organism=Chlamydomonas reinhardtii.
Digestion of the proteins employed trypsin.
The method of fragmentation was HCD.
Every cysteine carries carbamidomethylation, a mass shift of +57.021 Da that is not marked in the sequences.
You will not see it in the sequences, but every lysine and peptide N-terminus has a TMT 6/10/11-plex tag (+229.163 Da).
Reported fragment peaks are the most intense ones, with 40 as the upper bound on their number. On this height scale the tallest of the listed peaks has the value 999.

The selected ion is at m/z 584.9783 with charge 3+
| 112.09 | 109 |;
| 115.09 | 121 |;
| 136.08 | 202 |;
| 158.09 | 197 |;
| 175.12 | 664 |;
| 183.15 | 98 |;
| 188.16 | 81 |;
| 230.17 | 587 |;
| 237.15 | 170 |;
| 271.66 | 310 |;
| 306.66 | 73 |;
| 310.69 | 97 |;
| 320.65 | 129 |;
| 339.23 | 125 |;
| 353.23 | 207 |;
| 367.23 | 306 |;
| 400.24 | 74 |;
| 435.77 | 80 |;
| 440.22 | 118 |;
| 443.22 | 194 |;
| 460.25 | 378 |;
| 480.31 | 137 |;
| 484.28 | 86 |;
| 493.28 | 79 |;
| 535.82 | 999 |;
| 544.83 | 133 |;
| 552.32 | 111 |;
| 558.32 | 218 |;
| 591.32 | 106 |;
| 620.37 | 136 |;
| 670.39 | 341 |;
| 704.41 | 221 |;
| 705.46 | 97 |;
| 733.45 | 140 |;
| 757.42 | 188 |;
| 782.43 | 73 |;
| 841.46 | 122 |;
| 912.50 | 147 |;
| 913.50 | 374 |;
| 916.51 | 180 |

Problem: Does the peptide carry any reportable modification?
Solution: Yes. To report: phosphorylation on S3.

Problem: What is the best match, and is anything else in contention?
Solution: SRS(+79.97)LGSVSPLPSTR [probable, 90%]; else S(+79.97)RSLGSVSPLPSTR [outside chance, 5%]
Too few site-determining ions to place the modification firmly.

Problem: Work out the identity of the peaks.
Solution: 112.09 = imm(R-NH3), 158.09 = y1-NH3, 175.12 = y1, 230.17 = tag ion, 237.15 = b2++, 271.66 = b3-H3PO4++, 320.65 = b3++, 400.24 = b6-H3PO4++, 440.22 = b6-H2O++, 443.22 = y4-NH3, 460.25 = y4, 493.28 = b8-H3PO4++, 552.32 = precursor-H3PO4+++, 670.39 = y6, 757.42 = y7

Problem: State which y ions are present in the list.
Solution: y1, y4, y6 and y7.

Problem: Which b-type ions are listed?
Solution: b2 and b3.